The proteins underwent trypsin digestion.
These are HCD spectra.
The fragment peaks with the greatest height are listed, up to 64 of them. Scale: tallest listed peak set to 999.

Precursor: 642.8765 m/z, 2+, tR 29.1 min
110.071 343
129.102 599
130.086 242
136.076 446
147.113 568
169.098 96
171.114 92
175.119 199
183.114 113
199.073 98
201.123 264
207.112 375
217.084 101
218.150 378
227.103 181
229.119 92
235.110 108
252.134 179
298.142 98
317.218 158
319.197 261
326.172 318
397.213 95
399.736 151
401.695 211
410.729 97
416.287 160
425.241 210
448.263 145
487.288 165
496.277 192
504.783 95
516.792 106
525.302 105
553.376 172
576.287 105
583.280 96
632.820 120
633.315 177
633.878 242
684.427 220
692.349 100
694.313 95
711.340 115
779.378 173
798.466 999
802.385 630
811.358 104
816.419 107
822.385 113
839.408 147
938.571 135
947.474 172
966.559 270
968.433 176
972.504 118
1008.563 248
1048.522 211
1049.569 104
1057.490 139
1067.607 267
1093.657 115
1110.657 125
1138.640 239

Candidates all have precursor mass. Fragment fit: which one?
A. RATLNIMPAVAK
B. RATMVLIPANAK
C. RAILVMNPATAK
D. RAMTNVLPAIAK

Which one? C, RAILVMNPATAK. b and y ions with a match: 5 for A, 4 for B, 12 for C and 4 for D.

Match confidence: very high
Peak annotations:
147.113,y1 +K
218.150,y2 +A
319.197,y3 +T
487.288,y5 +PA
553.376,b5
684.427,b6 +M
798.466,b7 +N
399.736,b7++
448.263,b8++ +P
966.559,b9 +A
1067.607,b10 +T
1138.640,b11 +A
129.102,y1-H2O
130.086,y1-NH3
201.123,y2-NH3
525.302,b10-H2O++